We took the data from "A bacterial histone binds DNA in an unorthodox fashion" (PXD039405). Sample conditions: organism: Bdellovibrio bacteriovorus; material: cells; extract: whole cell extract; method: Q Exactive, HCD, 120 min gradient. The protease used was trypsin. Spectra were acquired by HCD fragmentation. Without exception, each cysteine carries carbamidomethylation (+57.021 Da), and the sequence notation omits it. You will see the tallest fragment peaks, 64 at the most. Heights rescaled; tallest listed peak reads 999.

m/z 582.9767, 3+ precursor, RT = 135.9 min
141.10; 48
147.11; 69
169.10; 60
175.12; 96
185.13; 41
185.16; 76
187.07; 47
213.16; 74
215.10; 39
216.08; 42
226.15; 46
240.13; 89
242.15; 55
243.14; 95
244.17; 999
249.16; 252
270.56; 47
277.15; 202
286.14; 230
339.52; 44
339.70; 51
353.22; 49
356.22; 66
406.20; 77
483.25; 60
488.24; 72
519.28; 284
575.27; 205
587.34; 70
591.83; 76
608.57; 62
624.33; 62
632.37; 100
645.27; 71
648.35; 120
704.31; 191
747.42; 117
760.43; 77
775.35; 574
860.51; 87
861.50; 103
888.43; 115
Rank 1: YLELLQVIAESEDPK (confidence 99%)
Calculated monoisotopic mass: 1745.9087 Da | Precursor error: -0.3 ppm | Matched intensity: 68% | Protein: DUF4423 domain-containing protein (Bd3720, Q6MH41) | Species: Bdellovibrio bacteriovorus | Order taken from the database: Y1-L2, E12-D13
Interpreted peaks:
- 147.11: y1
- 185.13: int IA
- 185.16: int VI-28
- 213.16: int VI
- 242.15: int LQ
- 243.14: int LE
- 244.17: y2
- 249.16: a2
- 277.15: b2
- 356.22: int LEL
- 406.20: b3
- 488.24: y4
- 519.28: b4
- 575.27: y5
- 632.37: b5
- 704.31: y6
- 760.43: b6
- 775.35: y7
- 888.43: y8